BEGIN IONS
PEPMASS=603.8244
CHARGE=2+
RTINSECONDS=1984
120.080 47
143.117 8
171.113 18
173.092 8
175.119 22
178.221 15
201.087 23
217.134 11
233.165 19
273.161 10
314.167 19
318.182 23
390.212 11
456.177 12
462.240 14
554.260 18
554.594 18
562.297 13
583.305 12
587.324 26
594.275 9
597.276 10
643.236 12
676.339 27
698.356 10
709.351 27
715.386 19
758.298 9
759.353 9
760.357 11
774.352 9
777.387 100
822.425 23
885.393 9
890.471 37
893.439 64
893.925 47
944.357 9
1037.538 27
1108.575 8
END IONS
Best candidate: AELAIAESQFK, good, 90%
PTMs: none
Chemical formula: C54H87N13O18
Monoisotopic mass: 1205.6292 Da
Cleavages seen: 4 of 10
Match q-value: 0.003
Order not shown by the fragments: A1-E2, A6-K11
Identified fragments: y6+ (709.35), y7+ (822.43), b2+ (201.09), b3+ (314.17), a2+ (173.09), imm(F) (120.08)

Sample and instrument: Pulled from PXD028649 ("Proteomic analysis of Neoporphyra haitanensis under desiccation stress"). Sample from Pyropia haitanensis. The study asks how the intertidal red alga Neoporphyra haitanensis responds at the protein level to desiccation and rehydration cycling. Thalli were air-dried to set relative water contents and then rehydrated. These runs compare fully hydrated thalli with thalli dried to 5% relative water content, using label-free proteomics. Sample conditions: material: thalli; treatment: hydrated (control). Protein digestion was performed with trypsin. MS/MS on Orbitrap Fusion Lumos, fragmentation by HCD.